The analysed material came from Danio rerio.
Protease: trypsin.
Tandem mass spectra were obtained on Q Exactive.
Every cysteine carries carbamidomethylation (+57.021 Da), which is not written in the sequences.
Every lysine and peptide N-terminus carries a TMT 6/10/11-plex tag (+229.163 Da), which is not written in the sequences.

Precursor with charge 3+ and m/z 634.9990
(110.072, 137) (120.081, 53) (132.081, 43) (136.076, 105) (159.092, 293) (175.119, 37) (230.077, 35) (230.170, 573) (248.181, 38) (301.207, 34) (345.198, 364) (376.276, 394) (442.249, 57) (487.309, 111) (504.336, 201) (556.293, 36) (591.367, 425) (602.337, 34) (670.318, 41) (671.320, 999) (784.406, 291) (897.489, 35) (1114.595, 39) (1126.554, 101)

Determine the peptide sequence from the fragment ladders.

The precursor, m/z 634.9990 with charge state 3+, has neutral mass 1901.975 Da.

y series | from C-terminus | start H2O + H+ (19.018):
y1 376.276: +357.258 = K(+229.16)
y2 504.336: +128.060 = Q
y3 591.367: +87.031 = S
Gap from the last y ion to MH+: 1311.62 = a gap, left open

b-ion series, N-terminus onward, starting at 1.007 (a proton):
b1 345.198: +344.191 = D with the terminal +229.16
b2 442.249: +97.051 = P
b3 556.293: +114.044 = N
b4 671.320: +115.027 = D
b5 784.406: +113.086 = L/I
b6 897.489: +113.083 = L/I
b8 1126.554: +229.065 = a gap, perhaps D + N

Given the precursor mass, the b ion at 1126.554 and the y ion at 591.367 break bonds that are 186.07 apart: W

Partial sequence: DPNDLL[gap 229.065]WSQK. L is written for L/I.

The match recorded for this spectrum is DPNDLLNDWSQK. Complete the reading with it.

ND accounts for the 229.065 gap (calc. 229.070).
Total: 1901.989 Da calculated, 1901.975 Da from the precursor.

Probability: 0.99
Peak assignments: y1 376.28, y2 504.34, y3 591.37, b1 345.20, b2 442.25, b3 556.29, b4 671.32, b5 784.41, b6 897.49, b8 1126.55, y2-NH3 487.31, internal ND 230.08, Imm-W 159.09, whole tag 230.17